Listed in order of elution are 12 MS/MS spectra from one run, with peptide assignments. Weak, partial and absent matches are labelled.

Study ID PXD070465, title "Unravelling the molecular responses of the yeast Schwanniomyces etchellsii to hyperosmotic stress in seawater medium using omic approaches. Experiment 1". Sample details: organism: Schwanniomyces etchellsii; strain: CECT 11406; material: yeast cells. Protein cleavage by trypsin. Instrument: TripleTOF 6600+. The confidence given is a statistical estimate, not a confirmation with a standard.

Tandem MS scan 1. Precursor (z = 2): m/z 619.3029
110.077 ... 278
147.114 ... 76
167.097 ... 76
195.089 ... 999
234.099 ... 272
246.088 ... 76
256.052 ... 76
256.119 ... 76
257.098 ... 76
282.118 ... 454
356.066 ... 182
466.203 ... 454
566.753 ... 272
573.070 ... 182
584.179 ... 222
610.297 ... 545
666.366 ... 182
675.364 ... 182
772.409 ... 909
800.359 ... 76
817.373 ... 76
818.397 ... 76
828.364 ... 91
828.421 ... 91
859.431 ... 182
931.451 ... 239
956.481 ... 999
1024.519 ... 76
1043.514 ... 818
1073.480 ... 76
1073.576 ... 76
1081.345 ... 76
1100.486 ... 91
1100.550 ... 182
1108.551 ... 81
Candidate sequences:
1. HGSPSPPGTLC[Carbamidomethyl]K [secure]
Chemical formula: C52H84N16O17S
Error: -0.7 ppm
Share of listed intensity explained: 68%
Cleavages seen: 7 of 11
What each peak is: b2 (195.089) | y9 (956.481) | y7 (772.409) | y10 (1043.514) | parent-H2O++ (610.297) | b3 (282.118) | b5 (466.203) | b10 (931.451) | y8 (859.431) | y11 (1100.550) | y1 (147.114) | b9-H2O (800.359) | b11-H2O (1073.480)

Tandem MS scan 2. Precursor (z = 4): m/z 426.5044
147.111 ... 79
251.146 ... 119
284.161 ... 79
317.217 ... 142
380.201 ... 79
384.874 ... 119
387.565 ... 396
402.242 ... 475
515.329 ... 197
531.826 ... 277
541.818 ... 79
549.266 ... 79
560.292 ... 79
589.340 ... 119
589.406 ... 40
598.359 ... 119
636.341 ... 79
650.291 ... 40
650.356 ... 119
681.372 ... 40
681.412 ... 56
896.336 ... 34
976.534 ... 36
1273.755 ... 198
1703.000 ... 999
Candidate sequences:
1. HLEKLQDKPVLLNR [probable]
Chemical formula: C76H131N23O21
Error: -0.3 ppm
Share of listed intensity explained: 49%
Cleavages seen: 5 of 13
What each peak is: parent (1703.000) | y3 (402.242) | y4 (515.329) | b2 (251.146) | y10++ (598.359) | y9++ (541.818)

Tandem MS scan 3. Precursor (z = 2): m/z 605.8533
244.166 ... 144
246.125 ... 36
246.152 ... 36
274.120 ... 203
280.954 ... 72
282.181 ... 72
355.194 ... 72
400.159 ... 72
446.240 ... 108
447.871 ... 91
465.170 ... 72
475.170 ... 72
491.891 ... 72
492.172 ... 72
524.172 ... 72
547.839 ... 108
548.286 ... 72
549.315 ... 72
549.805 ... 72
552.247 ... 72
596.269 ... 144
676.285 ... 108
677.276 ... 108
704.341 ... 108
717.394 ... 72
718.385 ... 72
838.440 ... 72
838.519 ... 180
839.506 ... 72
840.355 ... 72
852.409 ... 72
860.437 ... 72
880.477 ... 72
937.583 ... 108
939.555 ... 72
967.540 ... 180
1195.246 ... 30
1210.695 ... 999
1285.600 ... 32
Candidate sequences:
1. IC[Carbamidomethyl]VPVRIEPK [probable]
Chemical formula: C54H95N15O14S
Error: +1.4 ppm
Share of listed intensity explained: 46%
Cleavages seen: 4 of 9
What each peak is: parent (1210.695) | b2 (274.120) | y7 (838.519) | b8 (967.540) | y2 (244.166) | y8 (937.583) | y3-H2O (355.194) | y9++ (549.315) | a2 (246.125)

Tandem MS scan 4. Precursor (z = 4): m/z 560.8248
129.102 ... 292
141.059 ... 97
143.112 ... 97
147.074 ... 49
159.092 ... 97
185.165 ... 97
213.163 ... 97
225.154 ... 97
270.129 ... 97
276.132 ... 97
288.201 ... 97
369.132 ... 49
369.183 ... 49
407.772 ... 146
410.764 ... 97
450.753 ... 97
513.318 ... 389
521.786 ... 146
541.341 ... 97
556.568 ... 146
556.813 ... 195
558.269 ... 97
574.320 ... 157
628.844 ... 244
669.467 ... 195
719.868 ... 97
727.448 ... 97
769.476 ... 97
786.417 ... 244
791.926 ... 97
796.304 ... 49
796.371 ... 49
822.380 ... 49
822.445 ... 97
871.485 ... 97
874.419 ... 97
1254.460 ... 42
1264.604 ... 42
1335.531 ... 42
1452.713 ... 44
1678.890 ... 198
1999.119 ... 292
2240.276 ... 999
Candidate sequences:
1. KLVLSKWETLDASQKPQIR [probable]
Chemical formula: C101H170N28O29
Error: +0.6 ppm
Share of listed intensity explained: 50%
Cleavages seen: 7 of 18
What each peak is: parent (2240.276) | y4 (513.318) | y17 (1999.119) | y11++ (628.844) | y13++ (786.417) | b6 (669.467) | y9++ (521.786) | parent-NH3++++ (556.568) | immonium W (159.092) | y2 (288.201) | y6 (769.476) | b14-NH3++ (791.926)

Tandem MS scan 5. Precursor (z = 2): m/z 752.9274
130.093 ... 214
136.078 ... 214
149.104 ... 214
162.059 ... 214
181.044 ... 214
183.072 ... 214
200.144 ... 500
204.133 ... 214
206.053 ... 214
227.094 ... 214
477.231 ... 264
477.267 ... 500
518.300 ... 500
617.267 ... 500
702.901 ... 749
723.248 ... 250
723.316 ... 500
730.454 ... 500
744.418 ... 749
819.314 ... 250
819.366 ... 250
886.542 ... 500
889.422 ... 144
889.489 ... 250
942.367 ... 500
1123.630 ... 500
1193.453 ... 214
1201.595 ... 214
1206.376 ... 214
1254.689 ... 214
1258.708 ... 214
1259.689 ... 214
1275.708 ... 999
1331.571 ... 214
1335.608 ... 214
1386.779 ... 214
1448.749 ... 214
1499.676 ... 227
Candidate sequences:
1. TKQNFVGLVVSQGK [probable]
Chemical formula: C67H113N19O20
Error: -0.5 ppm
Share of listed intensity explained: 31%
Cleavages seen: 5 of 13
What each peak is: y12 (1275.708) | parent-NH3++ (744.418) | y5 (518.300) | y7 (730.454) | y9 (886.542) | y2 (204.133) | y12-NH3 (1258.708) | y13-NH3 (1386.779)

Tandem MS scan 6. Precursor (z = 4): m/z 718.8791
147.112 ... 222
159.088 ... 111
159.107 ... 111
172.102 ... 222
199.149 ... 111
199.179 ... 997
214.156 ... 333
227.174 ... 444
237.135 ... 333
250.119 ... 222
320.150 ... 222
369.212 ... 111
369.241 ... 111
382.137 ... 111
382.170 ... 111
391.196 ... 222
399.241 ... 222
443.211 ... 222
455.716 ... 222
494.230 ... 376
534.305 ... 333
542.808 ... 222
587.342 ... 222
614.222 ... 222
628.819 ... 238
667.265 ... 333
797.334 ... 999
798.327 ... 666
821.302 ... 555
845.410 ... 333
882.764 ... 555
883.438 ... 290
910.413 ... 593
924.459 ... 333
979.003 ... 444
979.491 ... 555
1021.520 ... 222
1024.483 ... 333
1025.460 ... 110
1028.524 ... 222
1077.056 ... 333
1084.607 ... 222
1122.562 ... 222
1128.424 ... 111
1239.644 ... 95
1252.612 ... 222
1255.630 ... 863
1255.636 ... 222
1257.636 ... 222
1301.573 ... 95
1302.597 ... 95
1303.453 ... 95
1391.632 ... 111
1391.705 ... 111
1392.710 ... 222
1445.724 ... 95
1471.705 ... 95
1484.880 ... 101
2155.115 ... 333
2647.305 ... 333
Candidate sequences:
1. LLGAEVHPVPAVAFTDPQNYNHQAKR [probable]
Chemical formula: C129H198N38O37
Error: +3.2 ppm
Share of listed intensity explained: 28%
Cleavages seen: 8 of 25
What each peak is: a2 (199.179) | y10 (1255.630) | y24+++ (882.764) | b2 (227.174) | b19++ (979.003) | y14++ (845.410) | y19++ (1077.056) | b11++ (542.808) | y18++ (1028.524) | b11 (1084.607) | y12 (1471.705)

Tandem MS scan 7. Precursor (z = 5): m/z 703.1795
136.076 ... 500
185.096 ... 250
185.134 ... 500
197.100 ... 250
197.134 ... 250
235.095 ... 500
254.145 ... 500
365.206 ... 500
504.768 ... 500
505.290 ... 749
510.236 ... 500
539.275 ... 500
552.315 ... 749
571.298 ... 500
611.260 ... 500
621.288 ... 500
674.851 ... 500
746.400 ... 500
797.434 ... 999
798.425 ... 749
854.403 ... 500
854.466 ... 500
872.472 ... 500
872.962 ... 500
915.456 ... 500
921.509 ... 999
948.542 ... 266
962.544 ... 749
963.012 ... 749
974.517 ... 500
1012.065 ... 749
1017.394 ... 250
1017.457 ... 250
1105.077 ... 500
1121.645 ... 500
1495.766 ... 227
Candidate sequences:
1. LNHKVTDLSLYDLKGAPGVAADVSHIPTHSTVR [uncertain]
What each peak is: y7 (797.434) | b8 (921.509) | b10-H2O++ (552.315) | immonium Y (136.076) | b9++ (504.768) | y12++ (674.851) | y17++ (872.472) | b10 (1121.645) | b13-NH3 (1495.766)

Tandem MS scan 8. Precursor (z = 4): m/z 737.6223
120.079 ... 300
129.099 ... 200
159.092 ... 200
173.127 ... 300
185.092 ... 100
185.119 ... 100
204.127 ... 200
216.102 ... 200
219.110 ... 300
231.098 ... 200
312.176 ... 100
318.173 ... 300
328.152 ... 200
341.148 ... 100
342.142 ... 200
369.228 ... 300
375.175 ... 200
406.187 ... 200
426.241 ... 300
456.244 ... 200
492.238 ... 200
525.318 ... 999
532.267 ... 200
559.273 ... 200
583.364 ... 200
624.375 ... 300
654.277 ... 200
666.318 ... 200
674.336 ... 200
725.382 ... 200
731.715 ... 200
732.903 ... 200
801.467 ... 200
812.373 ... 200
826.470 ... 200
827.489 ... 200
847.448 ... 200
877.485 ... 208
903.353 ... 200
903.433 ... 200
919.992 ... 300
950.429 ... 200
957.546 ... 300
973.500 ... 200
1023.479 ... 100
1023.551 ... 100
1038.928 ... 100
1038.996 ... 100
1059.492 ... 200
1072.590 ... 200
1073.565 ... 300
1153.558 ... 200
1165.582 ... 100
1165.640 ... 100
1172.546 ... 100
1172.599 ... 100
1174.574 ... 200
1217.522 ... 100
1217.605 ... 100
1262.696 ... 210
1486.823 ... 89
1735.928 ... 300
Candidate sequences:
1. FAVDVLRPMGC[Carbamidomethyl]TVEQTETSTTVVGPPR [probable]
Chemical formula: C126H207N35O42S2
Error: +0.7 ppm
Share of listed intensity explained: 28%
Cleavages seen: 9 of 26
What each peak is: y5 (525.318) | immonium F (120.079) | b2 (219.110) | y3 (369.228) | y4 (426.241) | y6 (624.375) | b5 (532.267) | b12++ (674.336) | b7 (801.467) | y8 (826.470) | b21-H2O++ (1153.558) | y3++ (185.119)

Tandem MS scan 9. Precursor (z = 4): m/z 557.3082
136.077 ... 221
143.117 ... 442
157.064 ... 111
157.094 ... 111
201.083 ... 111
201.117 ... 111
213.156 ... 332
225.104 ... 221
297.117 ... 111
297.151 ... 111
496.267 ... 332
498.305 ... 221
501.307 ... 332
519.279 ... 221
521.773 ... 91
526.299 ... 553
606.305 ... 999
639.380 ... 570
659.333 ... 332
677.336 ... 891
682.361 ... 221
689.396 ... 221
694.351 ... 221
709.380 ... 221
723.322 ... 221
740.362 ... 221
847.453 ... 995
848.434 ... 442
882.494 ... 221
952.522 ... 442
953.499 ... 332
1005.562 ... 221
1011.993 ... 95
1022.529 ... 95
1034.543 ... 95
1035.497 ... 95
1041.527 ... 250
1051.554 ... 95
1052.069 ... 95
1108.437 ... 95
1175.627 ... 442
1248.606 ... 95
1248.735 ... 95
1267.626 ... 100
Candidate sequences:
1. IVGGAAGLAGNAVGTGLGLASDGVTK [probable]
Chemical formula: C95H164N28O33
Error: +1.0 ppm
Share of listed intensity explained: 51%
Cleavages seen: 9 of 25
What each peak is: y6 (606.305) | y9 (847.453) | y7 (677.336) | b8 (639.380) | b7 (526.299) | b12 (952.522) | y13 (1175.627) | b2 (213.156) | y7-H2O (659.333) | a7 (498.305) | y5 (519.279) | b13-NH3 (1034.543)

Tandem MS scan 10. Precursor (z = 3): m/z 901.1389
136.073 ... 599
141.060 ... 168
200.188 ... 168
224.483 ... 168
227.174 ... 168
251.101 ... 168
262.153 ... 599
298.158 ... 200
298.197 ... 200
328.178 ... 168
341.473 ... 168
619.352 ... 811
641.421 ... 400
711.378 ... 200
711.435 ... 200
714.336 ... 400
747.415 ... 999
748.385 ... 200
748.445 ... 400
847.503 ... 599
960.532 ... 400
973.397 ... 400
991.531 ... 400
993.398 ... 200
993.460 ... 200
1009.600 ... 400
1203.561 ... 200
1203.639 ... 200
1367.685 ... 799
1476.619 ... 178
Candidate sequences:
1. ILATGAIAAGGLYYYDQNVQPIFSR [probable]
Chemical formula: C125H189N31O36
Error: +1.4 ppm
Share of listed intensity explained: 35%
Cleavages seen: 7 of 24
What each peak is: y6 (747.415) | y5 (619.352) | y2 (262.153) | y8 (960.532) | b12 (1009.600) | b8 (711.435) | b2 (227.174)

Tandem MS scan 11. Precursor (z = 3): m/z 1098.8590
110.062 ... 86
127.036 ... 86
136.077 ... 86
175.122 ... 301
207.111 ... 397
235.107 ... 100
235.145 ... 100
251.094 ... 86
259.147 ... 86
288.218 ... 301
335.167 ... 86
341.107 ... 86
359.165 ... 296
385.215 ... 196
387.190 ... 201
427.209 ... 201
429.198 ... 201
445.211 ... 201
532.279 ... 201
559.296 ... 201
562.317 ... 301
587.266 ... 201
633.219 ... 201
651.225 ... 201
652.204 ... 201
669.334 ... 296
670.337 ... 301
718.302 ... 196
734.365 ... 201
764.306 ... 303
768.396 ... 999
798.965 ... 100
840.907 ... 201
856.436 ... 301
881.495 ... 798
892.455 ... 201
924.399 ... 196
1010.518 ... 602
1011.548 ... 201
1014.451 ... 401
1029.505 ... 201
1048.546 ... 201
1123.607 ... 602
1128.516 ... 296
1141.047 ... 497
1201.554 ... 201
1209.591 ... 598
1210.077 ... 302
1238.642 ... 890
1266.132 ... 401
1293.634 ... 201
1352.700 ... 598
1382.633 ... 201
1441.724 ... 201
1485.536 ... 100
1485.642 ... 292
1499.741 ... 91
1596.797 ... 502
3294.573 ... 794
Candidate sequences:
1. SFDDADIIHINDEVNPFNDLEIVHDELR [secure]
Chemical formula: C144H216N38O51
Error: +2.3 ppm
Share of listed intensity explained: 57%
Cleavages seen: 17 of 27
What each peak is: y6 (768.396) | y10 (1238.642) | y7 (881.495) | y8 (1010.518) | y9 (1123.607) | y20++ (1209.591) | y11 (1352.700) | y13 (1596.797) | y19++ (1141.047) | b9 (1014.451) | y21++ (1266.132) | a2 (207.111) | b7 (764.306) | y1 (175.122) | y9++ (562.317) | y5 (669.334) | b13 (1485.642) | y4 (532.279) | b6-H2O (633.219) | b6 (651.225) | b2 (235.107) | y12 (1499.741) | y5++ (335.167)

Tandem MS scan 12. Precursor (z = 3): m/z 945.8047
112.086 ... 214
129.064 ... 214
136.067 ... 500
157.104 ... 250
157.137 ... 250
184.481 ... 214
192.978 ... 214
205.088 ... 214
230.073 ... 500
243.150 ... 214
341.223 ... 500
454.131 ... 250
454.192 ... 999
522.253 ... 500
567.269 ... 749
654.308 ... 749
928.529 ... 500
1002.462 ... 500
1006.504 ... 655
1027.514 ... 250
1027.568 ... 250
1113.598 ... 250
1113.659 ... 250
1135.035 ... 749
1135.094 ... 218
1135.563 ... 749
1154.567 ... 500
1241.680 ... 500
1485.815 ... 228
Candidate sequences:
1. [Gln->pyro-Glu]-QLDNISAVQDLHDYVNFVYSDKIR [uncertain]
What each peak is: b4 (454.192) | b5 (567.269) | b6 (654.308) | y16++ (1006.504) | y8 (1027.568) | immonium R-NH3 (112.086)